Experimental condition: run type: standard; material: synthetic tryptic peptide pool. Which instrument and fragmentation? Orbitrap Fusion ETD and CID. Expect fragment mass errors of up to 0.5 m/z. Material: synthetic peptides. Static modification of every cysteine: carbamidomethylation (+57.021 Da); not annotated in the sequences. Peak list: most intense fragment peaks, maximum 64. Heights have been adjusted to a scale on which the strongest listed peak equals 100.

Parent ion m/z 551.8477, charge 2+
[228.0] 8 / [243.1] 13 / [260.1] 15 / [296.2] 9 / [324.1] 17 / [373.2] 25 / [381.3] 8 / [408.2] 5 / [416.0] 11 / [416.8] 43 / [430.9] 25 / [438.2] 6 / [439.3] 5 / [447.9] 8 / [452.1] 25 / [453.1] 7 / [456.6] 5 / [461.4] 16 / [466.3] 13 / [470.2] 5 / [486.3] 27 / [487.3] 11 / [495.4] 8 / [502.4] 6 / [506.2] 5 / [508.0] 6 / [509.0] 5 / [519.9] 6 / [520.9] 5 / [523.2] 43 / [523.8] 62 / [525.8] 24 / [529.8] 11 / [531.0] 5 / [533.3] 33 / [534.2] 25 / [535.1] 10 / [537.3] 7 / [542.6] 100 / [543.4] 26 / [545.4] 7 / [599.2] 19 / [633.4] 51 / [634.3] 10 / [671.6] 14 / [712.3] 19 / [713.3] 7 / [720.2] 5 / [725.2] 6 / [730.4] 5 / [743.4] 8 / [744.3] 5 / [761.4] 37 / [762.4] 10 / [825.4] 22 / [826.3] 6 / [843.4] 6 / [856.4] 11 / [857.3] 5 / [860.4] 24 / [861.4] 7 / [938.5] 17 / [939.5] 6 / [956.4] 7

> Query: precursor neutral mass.
From (m/z − 1.00728) × 2 we get 1101.681 Da.

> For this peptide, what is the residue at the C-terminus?
It is lysine (K).

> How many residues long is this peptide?
Length: 9 residues.

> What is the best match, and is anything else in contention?
ELVQFLLLK
Conf.: 98%

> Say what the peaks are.
m/z 243.1: b2+
m/z 260.1: y2+
m/z 324.1: b3-H2O+
m/z 373.2: y3+
m/z 381.3: y6++
m/z 430.9: y7++
m/z 452.1: b4-H2O+
m/z 470.2: b4+
m/z 486.3: y4+
m/z 487.3: y4+ isotope
m/z 542.6: p-H2O++
m/z 599.2: b5-H2O+
m/z 633.4: y5+
m/z 634.3: y5+ isotope
m/z 712.3: b6-H2O+
m/z 730.4: b6+
m/z 761.4: y6+
m/z 762.4: y6+ isotope
m/z 825.4: b7-H2O+
m/z 860.4: y7+
m/z 861.4: y7+ isotope
m/z 938.5: b8-H2O+
m/z 956.4: b8+

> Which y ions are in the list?
y2, y3, y4, y5, y6 and y7.